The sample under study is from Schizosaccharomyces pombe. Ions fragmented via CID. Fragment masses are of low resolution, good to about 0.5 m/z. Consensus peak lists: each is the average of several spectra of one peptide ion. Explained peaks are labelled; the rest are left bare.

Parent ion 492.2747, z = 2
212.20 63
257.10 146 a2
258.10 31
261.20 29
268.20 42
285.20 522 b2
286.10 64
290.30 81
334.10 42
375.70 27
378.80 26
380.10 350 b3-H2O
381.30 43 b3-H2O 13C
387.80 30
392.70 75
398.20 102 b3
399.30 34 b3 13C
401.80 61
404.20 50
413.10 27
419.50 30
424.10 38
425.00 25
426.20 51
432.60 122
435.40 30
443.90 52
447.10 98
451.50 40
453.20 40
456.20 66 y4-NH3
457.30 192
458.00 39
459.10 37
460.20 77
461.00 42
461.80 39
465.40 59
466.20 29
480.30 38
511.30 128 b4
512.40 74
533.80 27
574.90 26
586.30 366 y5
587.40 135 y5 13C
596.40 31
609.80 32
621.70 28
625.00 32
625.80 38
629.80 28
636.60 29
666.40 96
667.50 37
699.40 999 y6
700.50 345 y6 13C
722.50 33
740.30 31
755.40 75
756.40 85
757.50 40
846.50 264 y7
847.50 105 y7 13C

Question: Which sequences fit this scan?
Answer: HFLLPSNR
Conf.: almost certain, 98%

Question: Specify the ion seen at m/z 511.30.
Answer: At m/z 511.30 the ion is b4, which denotes the first 4 residues (HFLL), charge 1+.